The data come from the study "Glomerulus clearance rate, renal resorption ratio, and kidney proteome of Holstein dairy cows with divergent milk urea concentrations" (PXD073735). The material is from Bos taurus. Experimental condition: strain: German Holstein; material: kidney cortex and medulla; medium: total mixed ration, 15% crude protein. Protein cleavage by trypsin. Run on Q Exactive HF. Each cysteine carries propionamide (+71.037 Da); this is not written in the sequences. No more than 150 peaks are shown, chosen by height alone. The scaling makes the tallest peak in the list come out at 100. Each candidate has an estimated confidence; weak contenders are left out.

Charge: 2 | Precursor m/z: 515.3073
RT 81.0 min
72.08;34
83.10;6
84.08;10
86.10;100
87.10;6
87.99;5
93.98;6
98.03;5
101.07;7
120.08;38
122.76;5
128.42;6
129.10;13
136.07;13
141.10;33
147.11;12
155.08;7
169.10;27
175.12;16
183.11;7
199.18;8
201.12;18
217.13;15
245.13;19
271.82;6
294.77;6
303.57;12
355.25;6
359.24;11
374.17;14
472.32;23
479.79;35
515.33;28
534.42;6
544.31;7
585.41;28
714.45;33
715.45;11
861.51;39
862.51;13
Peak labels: 86.10 [immonium L/I], 87.10 [immonium L/I iso1], 120.08 [immonium F], 141.10 [a2], 169.10 [b2], 175.12 [y1], 217.13 [internal PF-CO], 245.13 [internal PF], 359.24 [y3], 374.17 [internal PFE], 472.32 [y4], 479.79 [y8²⁺], 585.41 [y5], 714.45 [y6], 715.45 [y6 iso1], 861.51 [y7], 862.51 [y7 iso1]
Peptide call: APFELLALR
Confidence: 0.99
Close rivals: none found
Modified residues: none
Formula: C49H80N12O12
Monoisotopic mass: 1028.6019 Da
Error: -1.8 ppm
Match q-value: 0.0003
Protein: F-box/LRR-repeat protein 8 (FBXL8, Q08DG4)
Protein positions: 217-225
Organism: Bos taurus